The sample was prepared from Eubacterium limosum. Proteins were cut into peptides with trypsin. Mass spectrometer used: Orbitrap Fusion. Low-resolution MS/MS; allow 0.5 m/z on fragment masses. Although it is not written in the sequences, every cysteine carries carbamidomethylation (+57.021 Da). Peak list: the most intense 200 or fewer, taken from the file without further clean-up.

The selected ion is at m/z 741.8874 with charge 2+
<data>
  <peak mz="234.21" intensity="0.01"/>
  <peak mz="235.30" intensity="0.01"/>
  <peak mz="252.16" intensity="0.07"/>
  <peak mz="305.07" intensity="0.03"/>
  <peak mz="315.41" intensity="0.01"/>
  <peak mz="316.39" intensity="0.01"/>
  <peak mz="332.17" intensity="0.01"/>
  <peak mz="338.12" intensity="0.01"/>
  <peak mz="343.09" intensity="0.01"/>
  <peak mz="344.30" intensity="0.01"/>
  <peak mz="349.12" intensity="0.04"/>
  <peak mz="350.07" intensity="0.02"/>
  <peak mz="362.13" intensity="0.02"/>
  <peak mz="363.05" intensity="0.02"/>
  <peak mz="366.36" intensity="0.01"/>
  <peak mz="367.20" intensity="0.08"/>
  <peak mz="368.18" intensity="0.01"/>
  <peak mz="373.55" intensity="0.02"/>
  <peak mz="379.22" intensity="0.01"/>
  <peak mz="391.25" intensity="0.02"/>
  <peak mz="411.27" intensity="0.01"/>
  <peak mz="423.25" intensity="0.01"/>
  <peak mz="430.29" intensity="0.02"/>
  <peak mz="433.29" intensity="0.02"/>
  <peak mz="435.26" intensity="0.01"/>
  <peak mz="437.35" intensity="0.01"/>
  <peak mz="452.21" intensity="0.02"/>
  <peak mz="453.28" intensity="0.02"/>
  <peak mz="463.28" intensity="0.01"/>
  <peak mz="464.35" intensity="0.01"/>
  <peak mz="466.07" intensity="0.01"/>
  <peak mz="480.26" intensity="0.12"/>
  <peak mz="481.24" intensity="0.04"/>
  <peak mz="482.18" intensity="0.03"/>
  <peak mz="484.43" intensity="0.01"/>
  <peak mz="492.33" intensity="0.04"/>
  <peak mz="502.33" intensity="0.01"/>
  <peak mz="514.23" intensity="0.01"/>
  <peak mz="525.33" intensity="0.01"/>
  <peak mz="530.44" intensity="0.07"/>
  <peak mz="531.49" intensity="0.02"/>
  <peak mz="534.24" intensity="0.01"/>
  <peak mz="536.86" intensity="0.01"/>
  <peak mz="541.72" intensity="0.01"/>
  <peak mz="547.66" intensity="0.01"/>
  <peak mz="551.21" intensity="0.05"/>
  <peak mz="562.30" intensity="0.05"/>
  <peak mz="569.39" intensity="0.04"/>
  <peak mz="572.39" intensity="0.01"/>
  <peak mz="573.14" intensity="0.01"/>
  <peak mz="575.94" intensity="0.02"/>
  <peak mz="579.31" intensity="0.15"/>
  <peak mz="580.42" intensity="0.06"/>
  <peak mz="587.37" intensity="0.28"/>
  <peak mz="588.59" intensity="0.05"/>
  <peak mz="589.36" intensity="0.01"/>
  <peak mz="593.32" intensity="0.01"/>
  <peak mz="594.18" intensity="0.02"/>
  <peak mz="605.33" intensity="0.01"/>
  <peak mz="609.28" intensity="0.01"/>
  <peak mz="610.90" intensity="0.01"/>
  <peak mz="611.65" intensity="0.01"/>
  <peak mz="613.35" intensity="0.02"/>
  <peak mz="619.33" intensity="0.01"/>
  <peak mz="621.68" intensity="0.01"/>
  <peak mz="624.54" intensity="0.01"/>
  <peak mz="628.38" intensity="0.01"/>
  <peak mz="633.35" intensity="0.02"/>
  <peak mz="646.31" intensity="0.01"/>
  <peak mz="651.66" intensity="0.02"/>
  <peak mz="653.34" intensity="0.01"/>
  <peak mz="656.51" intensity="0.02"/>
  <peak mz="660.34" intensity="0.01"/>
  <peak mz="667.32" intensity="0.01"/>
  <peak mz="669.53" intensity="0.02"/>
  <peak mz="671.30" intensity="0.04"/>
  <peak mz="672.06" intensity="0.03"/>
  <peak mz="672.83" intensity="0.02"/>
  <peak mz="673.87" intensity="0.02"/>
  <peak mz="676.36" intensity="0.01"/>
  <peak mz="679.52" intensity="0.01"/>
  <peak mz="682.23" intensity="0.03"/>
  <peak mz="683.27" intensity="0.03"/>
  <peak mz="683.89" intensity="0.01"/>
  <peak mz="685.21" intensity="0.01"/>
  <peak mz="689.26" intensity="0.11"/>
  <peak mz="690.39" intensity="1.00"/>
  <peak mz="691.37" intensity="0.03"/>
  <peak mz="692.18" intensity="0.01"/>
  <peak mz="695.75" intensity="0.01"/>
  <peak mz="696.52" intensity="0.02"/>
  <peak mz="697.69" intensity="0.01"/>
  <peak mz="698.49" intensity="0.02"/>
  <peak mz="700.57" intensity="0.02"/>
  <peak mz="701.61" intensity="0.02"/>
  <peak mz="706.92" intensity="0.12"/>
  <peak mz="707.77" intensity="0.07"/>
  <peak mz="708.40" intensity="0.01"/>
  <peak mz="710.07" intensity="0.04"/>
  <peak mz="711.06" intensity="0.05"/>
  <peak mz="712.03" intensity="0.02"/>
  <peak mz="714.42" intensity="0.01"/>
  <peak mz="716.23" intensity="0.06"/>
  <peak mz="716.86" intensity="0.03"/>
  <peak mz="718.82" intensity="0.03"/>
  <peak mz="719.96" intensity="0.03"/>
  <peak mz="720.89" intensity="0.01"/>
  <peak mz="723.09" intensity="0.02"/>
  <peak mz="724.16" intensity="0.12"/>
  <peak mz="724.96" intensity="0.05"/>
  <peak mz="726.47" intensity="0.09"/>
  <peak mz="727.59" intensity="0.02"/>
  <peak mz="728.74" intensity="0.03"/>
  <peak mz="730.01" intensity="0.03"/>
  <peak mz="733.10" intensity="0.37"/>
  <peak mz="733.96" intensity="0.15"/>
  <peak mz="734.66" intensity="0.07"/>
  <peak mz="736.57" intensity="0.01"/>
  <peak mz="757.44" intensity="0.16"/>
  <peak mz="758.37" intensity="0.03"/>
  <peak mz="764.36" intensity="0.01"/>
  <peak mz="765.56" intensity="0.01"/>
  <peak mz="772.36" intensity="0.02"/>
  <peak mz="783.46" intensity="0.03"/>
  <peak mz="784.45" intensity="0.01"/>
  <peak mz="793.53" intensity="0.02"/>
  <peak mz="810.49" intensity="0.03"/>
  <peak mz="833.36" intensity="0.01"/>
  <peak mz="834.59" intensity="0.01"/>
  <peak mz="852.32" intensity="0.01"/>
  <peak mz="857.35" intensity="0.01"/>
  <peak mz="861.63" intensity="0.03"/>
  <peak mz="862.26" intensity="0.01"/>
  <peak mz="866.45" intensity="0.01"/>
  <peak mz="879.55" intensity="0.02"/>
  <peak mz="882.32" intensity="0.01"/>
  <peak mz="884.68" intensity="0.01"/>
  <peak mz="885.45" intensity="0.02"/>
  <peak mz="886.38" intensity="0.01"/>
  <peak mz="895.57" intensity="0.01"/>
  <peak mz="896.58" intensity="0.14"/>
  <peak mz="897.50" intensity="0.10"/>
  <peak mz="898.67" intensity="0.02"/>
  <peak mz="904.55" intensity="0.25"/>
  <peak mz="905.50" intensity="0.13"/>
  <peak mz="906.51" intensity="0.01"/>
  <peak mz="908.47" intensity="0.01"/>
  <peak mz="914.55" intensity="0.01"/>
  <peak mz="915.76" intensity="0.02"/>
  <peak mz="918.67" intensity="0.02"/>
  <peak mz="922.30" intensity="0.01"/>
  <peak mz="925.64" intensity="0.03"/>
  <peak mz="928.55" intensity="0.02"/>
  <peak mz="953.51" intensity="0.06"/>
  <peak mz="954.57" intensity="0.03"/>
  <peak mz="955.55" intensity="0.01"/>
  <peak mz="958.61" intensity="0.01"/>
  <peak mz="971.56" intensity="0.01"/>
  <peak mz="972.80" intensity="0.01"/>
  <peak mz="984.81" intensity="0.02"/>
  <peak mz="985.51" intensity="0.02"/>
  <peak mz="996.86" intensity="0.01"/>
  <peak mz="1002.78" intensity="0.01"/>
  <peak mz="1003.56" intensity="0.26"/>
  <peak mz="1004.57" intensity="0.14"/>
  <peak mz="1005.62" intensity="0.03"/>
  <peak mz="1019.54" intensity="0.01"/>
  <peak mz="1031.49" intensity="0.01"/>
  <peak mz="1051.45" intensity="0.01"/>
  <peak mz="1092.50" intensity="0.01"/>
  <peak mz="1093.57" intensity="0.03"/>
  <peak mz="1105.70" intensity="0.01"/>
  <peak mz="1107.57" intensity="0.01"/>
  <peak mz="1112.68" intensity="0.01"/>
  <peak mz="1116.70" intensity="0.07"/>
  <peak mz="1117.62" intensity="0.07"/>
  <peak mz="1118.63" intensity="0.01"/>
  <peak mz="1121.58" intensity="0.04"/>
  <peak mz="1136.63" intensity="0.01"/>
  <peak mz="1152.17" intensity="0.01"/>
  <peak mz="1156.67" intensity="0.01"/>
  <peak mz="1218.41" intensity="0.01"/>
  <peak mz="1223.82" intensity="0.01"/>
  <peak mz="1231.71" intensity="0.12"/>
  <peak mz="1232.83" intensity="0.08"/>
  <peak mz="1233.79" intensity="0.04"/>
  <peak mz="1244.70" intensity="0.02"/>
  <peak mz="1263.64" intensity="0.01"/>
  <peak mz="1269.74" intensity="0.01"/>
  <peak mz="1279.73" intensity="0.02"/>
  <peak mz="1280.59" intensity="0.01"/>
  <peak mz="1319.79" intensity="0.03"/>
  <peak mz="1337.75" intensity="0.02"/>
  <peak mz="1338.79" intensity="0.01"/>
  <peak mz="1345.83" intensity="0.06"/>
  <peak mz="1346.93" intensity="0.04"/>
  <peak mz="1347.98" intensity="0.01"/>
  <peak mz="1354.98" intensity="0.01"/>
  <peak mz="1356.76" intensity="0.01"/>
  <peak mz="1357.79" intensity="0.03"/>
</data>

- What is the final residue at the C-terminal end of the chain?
  Lysine (K).

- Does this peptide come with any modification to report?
  The answer is no.

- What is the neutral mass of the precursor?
  The value is 1481.760 Da, the product of (m/z − 1.00728) and 2.

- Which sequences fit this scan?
  HNDIVFGIGPAGTGK (very strong, 99%)

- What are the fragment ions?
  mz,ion
433.29,y5
530.44,y6
587.37,y7
700.57,y8
757.44,y9
904.55,y10
1003.56,y11
1116.70,y12
1231.71,y13
1345.83,y14
252.16,b2
367.20,b3
480.26,b4
579.31,b5
726.47,b6
783.46,b7
896.58,b8
953.51,b9
1121.58,b11
1279.73,b13
569.39,y7-H2O
349.12,b3-H2O
562.30,b5-NH3
879.55,b8-NH3
733.10,parent-H2O 2+
368.18,b3 iso1
481.24,b4 iso1
531.49,y6 iso1
580.42,b5 iso1
727.59,b6 iso1
758.37,y9 iso1
784.45,b7 iso1
897.50,b8 iso1
905.50,y10 iso1
954.57,b9 iso1
1004.57,y11 iso1
1232.83,y13 iso1
1280.59,b13 iso1
1346.93,y14 iso1

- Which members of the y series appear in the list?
  y5, y6, y7, y8, y9, y10, y11, y12, y13 and y14.